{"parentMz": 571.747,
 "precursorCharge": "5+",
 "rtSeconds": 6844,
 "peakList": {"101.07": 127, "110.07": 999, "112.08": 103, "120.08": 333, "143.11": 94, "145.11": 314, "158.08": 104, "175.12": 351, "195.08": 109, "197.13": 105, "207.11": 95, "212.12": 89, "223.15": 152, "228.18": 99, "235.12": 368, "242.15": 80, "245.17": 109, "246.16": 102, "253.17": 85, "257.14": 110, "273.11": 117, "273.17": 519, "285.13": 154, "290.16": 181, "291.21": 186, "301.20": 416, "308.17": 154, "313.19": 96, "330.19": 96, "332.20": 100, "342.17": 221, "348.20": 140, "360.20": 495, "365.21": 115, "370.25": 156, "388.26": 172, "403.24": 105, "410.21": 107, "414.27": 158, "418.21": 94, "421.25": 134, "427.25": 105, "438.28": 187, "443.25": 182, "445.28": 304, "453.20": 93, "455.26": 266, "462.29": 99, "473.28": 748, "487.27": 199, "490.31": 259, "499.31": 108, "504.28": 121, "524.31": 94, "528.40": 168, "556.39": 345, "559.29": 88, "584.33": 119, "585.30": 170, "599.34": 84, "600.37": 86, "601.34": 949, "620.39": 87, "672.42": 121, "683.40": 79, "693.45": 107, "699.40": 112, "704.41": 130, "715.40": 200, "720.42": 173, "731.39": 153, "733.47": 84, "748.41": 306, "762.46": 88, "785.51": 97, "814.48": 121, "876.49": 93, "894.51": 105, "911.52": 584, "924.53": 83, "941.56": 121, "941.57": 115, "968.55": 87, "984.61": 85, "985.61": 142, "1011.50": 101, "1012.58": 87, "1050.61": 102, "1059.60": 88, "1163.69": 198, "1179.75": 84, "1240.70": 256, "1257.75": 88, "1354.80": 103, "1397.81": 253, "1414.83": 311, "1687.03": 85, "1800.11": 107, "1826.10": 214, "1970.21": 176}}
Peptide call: (itraq4)-QSIQFHGLLK(itraq4)PHLRPVLQALDR - probable
Modifications: an iTRAQ 4-plex tag on the N-terminus and an iTRAQ 4-plex tag on K10; Chemical formula: C125[13C]6H216N38[15N]2O31; Explained intensity: 55%; Bond coverage: 13 of 21; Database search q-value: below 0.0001
What each peak is:
Q immonium 101.07
H immonium 110.07
F immonium 120.08
whole tag 145.11
y(1) 175.12
internal-PV 197.13
internal-PH 235.12
internal-IQ 242.15
a(1) 245.17
internal-FH-28 257.14
b(1) 273.17
internal-FH 285.13
internal-LQA 313.19
a(2) 332.20
b(2) 360.20
internal-HGLL 421.25
a(3) 445.28
b(3) 473.28
internal-GLLK(itraq4) 556.39
y(5)-17 585.30
b(4) 601.34
y(12)-17^2 699.40
y(6) 715.40
b(5)-17 731.39
b(5) 748.41
y(7) 814.48
y(8)-17 894.51
y(8) 911.52
y(16)^2 985.61
b(15)-17^2 1012.58
y(9)-17 1050.61
y(10)-17 1163.69
y(12)-17 1397.81
y(12) 1414.83
y(13) 1687.03
y(14) 1800.11
y(16) 1970.21

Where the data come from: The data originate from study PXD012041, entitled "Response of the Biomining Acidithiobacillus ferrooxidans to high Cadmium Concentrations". The material is from Acidithiobacillus ferrooxidans ATCC 53993. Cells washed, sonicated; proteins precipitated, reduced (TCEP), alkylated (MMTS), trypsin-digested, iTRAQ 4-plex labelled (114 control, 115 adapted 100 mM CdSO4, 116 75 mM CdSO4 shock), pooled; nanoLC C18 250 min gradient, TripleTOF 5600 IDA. Recorded for this sample: strain: ATCC 53993; material: cells; itraq mix: control (114), adapted to 100 mM CdSO4 (115), 60 min shock in 75 mM CdSO4 (116). Proteolysis: trypsin. MS instrument: TripleTOF 5600.